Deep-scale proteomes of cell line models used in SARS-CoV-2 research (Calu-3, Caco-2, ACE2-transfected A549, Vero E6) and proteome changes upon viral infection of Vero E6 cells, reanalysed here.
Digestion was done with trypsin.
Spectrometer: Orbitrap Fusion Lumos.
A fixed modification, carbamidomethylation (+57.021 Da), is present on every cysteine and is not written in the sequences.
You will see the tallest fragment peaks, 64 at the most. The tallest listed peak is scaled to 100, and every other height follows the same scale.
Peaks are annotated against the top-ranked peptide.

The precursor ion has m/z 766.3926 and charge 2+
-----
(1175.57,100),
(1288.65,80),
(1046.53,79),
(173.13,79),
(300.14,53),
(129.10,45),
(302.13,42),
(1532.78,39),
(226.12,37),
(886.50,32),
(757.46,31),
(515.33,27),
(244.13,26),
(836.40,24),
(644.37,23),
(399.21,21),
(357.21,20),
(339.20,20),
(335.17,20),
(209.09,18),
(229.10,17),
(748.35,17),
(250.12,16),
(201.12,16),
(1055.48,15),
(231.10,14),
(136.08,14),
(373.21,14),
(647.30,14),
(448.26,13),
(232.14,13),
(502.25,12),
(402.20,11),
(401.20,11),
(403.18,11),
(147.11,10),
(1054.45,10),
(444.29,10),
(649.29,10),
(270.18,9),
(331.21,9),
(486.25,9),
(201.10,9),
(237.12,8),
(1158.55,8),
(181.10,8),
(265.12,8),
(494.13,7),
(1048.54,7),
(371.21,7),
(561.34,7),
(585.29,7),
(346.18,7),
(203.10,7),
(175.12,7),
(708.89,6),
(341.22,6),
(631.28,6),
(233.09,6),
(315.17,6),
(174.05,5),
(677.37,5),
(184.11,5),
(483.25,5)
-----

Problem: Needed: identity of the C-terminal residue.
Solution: It is arginine (R).

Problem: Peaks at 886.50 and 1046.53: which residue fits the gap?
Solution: Delta = 160.03; match: cysteine (C) with carbamidomethylation (residue mass 160.03).

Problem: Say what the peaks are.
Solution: 175.12: y1+ +R, 232.14: y2+ +G, 331.21: y3+ +V, 444.29: y4+ +L, 515.33: y5+ +A, 644.37: y6+ +E, 757.46: y7+ +L, 886.50: y8+ +E, 1046.53: y9+ +C, 1175.57: y10+ +E, 1288.65: y11+ +L, 708.89: y12++ +K, 244.13: b2+ +DK, 357.21: b3+ +L, 486.25: b4+ +E, 1158.55: y10-NH3+, 226.12: b2-H2O+, 339.20: b3-H2O+, 270.18: internal LVG, 341.22: internal ALVG

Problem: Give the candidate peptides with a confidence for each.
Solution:
1. DKLECELEALVGR - almost certain